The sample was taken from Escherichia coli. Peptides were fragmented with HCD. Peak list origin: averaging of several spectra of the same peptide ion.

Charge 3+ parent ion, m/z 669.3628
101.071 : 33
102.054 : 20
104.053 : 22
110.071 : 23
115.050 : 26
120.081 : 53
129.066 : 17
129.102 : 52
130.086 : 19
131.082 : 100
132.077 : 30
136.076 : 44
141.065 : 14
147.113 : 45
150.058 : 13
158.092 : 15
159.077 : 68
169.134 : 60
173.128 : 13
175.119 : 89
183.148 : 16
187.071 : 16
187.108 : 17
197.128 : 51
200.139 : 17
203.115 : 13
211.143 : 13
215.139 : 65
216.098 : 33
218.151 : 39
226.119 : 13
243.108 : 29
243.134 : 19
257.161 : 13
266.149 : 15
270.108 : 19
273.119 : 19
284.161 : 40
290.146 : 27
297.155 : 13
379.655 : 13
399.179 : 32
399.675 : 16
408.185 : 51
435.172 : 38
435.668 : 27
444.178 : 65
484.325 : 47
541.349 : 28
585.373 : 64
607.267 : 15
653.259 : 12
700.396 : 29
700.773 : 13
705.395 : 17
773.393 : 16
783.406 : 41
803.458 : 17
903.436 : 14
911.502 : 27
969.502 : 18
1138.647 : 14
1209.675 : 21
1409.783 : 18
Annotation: 147.113 is y1 +K | 218.151 is y2 +A | 783.406 is y7 | 911.502 is y8 +K | 1209.675 is y11 +ANL | 1409.783 is y13 +SL | 705.395 is y13²⁺ | 803.458 is y15²⁺ +PV | 159.077 is b2 +SA | 216.098 is b3 +G | 273.119 is b4 +G | 129.102 is y1-H2O | 130.086 is y1-NH3 | 200.139 is y2-H2O | 141.065 is b2-H2O | 131.082 is a2 | 243.108 is int(GGQ) | 266.149 is int(PVS-H2O) | 284.161 is int(PVS) | 101.071 is imm(Q) | 104.053 is imm(M) | 136.076 is imm(Y)
Candidates, best first:
1. SAGGQPVSLANLKAMYSIAK (prob. 99%)
Mods: none | Chemical formula: C88H148N24O27S | Share of listed intensity explained: 38% | Protein: Tryptophanase (tnaA, P0A853) | Position in protein: 199-218 | Species: Escherichia coli | Residues the ladder does not order: S1-A2, P6-V7, S8-L9, A10-L12, A14-I18